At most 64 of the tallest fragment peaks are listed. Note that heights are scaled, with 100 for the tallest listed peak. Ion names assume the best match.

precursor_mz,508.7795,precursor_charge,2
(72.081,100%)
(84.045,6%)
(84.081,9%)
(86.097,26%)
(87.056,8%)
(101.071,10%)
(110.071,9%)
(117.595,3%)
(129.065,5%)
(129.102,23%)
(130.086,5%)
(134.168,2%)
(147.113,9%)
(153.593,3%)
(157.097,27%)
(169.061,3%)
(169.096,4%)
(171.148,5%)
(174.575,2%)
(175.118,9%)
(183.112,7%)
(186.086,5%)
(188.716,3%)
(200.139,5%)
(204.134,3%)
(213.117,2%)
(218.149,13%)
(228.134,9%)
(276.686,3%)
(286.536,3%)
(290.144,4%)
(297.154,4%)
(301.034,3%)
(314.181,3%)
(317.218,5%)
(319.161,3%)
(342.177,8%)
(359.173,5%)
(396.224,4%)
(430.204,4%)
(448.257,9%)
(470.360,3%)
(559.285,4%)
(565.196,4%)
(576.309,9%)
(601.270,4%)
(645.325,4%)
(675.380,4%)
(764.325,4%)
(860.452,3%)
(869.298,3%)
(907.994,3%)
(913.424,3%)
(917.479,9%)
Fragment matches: {"147.113": "y1 +K", "218.149": "y2 +A", "317.218": "y3 +V", "448.257": "y4 +M", "576.309": "y5 +Q", "675.380": "y6 +V", "860.452": "y8 +AN", "917.479": "y9 +G", "157.097": "b2 +VG", "228.134": "b3 +A", "342.177": "b4 +N", "130.086": "y1-NH3", "559.285": "y5-NH3", "129.102": "a2", "200.139": "a3", "314.181": "a4", "129.065": "internal GA", "186.086": "internal AN", "359.173": "internal VQM", "72.081": "Imm-V", "84.045": "Imm-Q-NH3", "84.081": "Imm-K-NH3", "87.056": "Imm-N", "101.071": "Imm-Q"}
Best candidate: VGANVQMVAK 0.99
Formula: C43H77N13O13S
Share of listed intensity explained: 68%
Backbone bonds with an ion: 9 of 9
Source protein: UDP-glucose 6-dehydrogenase (udg, A0A0K2GIT0)
Organism: Nitrospira moscoviensis
Neutral mass: 1015.544 Da
Order not fixed by the main ion series: none

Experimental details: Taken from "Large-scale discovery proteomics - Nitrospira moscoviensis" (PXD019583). Sampled organism(s): Nitrospira moscoviensis. Experimental condition: run type: fraction series; strain: M-1; genome: NZ_CP011801.1; material: cells; medium: NOB mineral salts medium with nitrite; setting: membrane bioreactor, steady state; extract: soluble protein fraction, high pH reversed-phase fractionated; fraction: high pH fraction 8. Digestion was done with trypsin. Instrument = Q Exactive.